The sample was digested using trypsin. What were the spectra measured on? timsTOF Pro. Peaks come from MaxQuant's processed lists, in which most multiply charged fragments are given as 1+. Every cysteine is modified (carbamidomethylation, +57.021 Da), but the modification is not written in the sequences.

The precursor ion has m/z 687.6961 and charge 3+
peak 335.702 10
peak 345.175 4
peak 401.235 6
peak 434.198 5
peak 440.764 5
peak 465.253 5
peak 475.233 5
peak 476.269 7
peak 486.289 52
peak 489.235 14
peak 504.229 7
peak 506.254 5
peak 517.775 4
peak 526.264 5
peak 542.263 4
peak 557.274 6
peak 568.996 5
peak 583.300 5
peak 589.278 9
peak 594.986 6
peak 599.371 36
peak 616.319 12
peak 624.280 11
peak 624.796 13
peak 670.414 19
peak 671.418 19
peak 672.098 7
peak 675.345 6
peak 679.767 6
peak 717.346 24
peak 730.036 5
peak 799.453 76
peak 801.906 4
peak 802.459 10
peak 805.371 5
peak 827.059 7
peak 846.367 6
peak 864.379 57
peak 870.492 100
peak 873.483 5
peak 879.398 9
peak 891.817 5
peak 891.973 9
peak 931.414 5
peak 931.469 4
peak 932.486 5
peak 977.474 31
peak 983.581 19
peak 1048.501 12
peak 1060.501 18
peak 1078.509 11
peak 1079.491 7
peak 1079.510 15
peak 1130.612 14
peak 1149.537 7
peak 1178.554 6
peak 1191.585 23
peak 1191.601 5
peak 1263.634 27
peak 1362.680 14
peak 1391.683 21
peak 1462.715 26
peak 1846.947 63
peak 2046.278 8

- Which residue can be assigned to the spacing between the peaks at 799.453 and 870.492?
  Delta = 71.039; match: alanine (A) (residue mass 71.037).

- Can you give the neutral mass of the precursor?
  By the relation M = (m/z − 1.00728) × 3, M is 2060.066 Da.

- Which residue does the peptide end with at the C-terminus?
  Lysine, i.e. K.

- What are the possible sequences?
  {"ITPFEEK(hib)M(ox)IAEAIPELK": "90%"}

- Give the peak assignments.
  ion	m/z
y4	486.289
y5	599.371
y15+++	616.319
y6	670.414
b6	717.346
y7	799.453
y13++	801.906
int(PFEEK(hib)M(ox))	864.379
y8	870.492
b7	931.469
y9	983.581
b8-H2O	1060.501
b8	1078.509
y10	1130.612
b9	1191.601
b11	1391.683
b12	1462.715
y15	1846.947